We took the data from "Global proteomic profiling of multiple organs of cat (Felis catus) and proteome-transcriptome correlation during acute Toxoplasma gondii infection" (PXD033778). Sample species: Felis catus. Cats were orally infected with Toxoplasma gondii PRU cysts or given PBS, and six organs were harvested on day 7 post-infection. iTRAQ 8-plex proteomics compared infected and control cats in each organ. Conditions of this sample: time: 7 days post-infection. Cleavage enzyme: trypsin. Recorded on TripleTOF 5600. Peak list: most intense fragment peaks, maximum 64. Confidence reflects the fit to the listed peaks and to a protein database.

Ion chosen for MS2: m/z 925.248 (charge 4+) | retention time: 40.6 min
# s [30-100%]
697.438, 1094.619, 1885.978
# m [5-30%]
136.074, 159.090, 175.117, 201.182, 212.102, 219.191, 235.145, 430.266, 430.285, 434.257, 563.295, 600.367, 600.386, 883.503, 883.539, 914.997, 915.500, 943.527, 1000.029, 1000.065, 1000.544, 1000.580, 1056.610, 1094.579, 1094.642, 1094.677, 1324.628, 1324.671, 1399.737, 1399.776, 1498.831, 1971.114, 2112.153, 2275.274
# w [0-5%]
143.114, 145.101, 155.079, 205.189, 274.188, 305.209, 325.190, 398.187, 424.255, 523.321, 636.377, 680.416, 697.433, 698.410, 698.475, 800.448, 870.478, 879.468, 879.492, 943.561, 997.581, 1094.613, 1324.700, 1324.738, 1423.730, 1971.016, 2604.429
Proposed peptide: (+304.21)-EEFK(+304.21)QEVTGTAGLLYVDDPNWPGIGVVR
Est. probability: 99%
Calculated monoisotopic mass: 3696.9613 Da
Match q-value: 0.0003
Observed mass: 3696.963 Da
Order taken from the database: F3-E6, G9-T10, P19-N20, G23-I24, G25-V26
Explained peaks:
mz,ion
136.074,imm(Y)
159.090,imm(W)
175.117,y1
212.102,internal PN
274.188,y2
325.190,internal PGIG
424.255,internal PGIGV
430.285,y4
434.257,b1
563.295,b2
600.386,y6
680.416,y7-NH3
697.433,y7
800.448,b8^2
870.478,b10-H2O^2
879.492,b10^2
883.503,y8
914.997,b11^2
915.500,b11^2+i
943.527,b12^2
1000.065,b13^2
1056.610,b14^2
1094.613,y10
1324.671,y12
1399.737,b20-NH3^2
1399.776,b6
1423.730,y13
1498.831,b7
1885.978,b12
2112.153,b14
2275.274,b15